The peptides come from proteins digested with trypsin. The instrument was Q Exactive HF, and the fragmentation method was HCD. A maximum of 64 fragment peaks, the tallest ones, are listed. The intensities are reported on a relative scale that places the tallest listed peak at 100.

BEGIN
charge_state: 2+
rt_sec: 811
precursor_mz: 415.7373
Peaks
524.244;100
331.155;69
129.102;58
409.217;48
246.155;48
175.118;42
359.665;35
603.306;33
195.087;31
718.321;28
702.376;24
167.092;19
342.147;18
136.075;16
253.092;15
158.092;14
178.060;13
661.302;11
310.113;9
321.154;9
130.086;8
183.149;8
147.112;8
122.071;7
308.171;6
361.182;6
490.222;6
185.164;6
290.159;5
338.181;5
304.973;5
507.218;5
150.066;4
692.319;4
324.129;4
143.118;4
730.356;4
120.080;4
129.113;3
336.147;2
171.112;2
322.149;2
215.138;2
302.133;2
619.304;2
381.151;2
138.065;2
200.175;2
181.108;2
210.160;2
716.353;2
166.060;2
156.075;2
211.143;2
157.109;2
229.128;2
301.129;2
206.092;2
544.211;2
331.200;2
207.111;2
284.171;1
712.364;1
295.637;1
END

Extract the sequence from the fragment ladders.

In neutral form, the 2+ precursor at m/z 415.7373 has a mass of 829.460 Da.

y-ion ladder, read starting at the C-terminus, from H2O plus a proton (19.018):
y1 175.118: +156.100 = R
y2 246.155: +71.037 = A
y3 361.182: +115.027 = D
y4 490.222: +129.040 = E
y5 603.306: +113.084 = L/I
y6 702.376: +99.070 = V
Step from the final y ion to the whole peptide (MH+): 128.09 = K

With a calculated mass of 829.466 Da, KVLEDAR is the matched peptide. Caveat: nothing in these steps tells L from I.

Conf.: 0.99
Interpreted peaks: 175.118 -> y1, 246.155 -> y2, 361.182 -> y3, 490.222 -> y4, 603.306 -> y5, 702.376 -> y6, 157.109 -> y1-H2O, 158.092 -> y1-NH3, 229.128 -> y2-NH3, 210.160 -> b2-H2O, 211.143 -> b2-NH3, 200.175 -> a2, 129.113 -> imm R